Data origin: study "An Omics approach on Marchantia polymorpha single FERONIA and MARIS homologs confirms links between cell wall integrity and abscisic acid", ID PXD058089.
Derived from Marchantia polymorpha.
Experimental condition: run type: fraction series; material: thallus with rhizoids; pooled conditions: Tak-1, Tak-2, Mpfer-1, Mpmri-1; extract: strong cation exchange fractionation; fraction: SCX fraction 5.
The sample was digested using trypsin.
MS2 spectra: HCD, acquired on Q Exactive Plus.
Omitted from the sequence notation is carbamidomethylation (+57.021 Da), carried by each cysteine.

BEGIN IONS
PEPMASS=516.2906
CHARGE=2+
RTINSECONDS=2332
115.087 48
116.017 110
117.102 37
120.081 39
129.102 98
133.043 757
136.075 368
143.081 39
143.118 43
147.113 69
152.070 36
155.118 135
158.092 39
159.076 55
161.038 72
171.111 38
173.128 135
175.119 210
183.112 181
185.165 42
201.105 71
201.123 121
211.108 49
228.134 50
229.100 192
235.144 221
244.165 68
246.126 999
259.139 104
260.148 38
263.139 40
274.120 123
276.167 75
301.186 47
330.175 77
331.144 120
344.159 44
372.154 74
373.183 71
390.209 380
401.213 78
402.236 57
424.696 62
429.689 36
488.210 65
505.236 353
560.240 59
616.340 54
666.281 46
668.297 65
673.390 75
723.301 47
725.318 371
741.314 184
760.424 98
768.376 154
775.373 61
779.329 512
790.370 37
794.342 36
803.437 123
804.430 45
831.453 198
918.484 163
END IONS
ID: LSASSAITGPK (0.90)
Elemental formula: C44H78N12O16
Bonds covered: 8 of 10
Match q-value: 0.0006
Neutral mass: 1030.567 Da
Order taken from the database: S5-I7
Fragment ions: 147.113 = y1 | 244.165 = y2 | 301.186 = y3 | 402.236 = y4 | 673.390 = y7 | 760.424 = y8 | 831.453 = y9 | 918.484 = y10 | 201.123 = b2 | 129.102 = y1-H2O | 183.112 = b2-H2O | 173.128 = a2